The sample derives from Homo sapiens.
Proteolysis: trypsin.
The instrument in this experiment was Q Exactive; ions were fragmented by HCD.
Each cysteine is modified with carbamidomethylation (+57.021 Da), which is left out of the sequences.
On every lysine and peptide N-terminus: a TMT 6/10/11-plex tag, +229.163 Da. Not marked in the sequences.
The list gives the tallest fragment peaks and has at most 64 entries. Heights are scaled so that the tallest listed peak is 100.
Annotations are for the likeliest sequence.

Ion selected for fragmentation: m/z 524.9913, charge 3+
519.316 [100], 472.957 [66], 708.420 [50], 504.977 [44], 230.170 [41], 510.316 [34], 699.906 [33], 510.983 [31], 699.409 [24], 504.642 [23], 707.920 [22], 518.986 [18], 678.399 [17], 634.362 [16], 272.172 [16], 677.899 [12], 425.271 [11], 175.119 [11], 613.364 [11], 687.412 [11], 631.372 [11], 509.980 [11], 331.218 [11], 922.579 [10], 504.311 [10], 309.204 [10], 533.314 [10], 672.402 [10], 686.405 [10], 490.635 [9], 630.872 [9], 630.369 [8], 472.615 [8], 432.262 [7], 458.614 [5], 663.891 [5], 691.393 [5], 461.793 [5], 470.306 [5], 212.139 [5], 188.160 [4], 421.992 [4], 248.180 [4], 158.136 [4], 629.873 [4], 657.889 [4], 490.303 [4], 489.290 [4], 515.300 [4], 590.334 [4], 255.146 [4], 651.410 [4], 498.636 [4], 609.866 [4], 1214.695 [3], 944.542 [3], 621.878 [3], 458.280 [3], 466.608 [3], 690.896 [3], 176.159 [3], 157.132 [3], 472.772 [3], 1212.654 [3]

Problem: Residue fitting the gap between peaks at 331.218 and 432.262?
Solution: That is a gap of 101.044, so it matches threonine (T) (residue mass 101.048).

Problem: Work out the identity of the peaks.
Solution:
  175.119 y1 +R
  272.172 y2 +P
  470.306 y6 2+
  621.878 y9 2+ +TTT
  331.218 b1 +T
  432.262 b2 +T
  533.314 b3 +T
  634.362 b4 +T
  944.542 b7 +PGR
  472.772 b7 2+
  255.146 y2-NH3
  922.579 y6-NH3
  461.793 y6-NH3 2+
  613.364 y9-NH3 2+
  515.300 b3-H2O
  518.986 precursor-H2O 3+
  519.316 precursor-NH3 3+
  230.170 whole tag

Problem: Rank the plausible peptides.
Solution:
  TTTTPGRKPR [high]

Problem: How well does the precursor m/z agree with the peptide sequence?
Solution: The expected m/z is 524.9910, making the error +0.5 ppm.

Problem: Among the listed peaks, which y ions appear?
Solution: y1, y2, y6 and y9.